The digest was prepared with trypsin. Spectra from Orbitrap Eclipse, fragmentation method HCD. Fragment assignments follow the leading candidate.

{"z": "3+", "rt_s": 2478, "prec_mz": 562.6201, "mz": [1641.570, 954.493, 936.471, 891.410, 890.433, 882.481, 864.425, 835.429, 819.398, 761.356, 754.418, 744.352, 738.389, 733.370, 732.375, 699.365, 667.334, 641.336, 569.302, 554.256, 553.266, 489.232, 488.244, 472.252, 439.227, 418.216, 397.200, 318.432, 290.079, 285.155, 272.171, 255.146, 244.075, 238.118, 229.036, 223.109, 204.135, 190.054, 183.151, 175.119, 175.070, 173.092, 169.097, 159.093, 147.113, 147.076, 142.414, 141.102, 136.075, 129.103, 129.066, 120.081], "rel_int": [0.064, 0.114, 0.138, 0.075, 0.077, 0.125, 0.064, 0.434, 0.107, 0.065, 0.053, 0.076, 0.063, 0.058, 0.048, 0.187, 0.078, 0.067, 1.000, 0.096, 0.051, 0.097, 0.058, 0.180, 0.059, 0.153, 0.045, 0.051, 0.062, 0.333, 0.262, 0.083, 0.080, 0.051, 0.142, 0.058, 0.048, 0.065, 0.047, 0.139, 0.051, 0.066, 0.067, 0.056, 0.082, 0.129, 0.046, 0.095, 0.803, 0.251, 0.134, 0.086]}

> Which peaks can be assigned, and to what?
ion	m/z
y1 +R	175.119
y2 +P	272.171
y4 +AE	472.252
y5 +P	569.302
y5^2+	285.155
y7 +SY	819.398
y8 +A	890.433
b2 +SS	175.070
b5 +DAK	489.232
b7 +PL	699.365
b10 +PAS	954.493
y2-NH3	255.146
b10-H2O	936.471
a2	147.076
int PA-CO	141.102
int PA	169.097
Imm-Y	136.075

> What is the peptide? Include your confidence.
SSDAKPLPASYPAEPR - secure

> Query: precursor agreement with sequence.
m/z (calc) = 562.6213; error = -2.1 ppm.

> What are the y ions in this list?
y1, y2, y4, y5, y7 and y8.

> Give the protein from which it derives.
Junctional cadherin 5-associated protein (JCAD, Q9P266), residues 982 to 997.